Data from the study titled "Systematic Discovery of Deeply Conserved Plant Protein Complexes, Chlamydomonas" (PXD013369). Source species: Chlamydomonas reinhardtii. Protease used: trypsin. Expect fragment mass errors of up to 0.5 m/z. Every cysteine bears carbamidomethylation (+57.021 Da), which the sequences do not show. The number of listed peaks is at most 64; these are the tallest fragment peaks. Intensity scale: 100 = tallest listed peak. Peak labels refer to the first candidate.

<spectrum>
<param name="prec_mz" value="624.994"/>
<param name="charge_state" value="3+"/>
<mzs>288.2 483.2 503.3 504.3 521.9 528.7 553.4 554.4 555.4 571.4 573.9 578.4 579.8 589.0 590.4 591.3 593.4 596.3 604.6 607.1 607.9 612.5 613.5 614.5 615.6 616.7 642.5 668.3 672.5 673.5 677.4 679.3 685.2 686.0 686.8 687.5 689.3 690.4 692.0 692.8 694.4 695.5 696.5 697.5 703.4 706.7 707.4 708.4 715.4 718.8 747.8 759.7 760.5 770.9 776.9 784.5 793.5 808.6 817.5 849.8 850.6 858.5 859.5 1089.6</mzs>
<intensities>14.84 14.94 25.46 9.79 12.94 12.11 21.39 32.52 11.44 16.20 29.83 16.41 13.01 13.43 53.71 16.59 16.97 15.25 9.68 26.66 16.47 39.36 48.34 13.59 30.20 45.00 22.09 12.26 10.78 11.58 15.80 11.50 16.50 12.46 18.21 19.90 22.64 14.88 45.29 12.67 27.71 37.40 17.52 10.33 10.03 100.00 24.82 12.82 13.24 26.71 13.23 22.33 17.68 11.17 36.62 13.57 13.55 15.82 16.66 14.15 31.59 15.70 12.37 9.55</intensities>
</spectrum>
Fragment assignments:
288.2 y2
503.3 y4
590.4 y5
689.3 y6
817.5 y7
579.8 y11++
686.8 y13++
715.4 b6
528.7 b10++
642.5 b12++
793.5 b15++
483.2 b4-H2O
596.3 b5-H2O
784.5 b15-H2O++
504.3 y4 iso1
591.3 y5 iso1
Peptide candidates: {"EEEILTAQAAQVSSQIR": "secure"}
Chemical formula: C78H133N23O30
Theoretical neutral mass: 1871.9589 Da
Intensity explained: 22%
Bond coverage: 7 of 16
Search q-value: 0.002
Protein: Uncharacterized protein (CHLRE_01g001100v5, A0A2K3E4N7)
Species: Chlamydomonas reinhardtii
Measured neutral mass: 1871.960 Da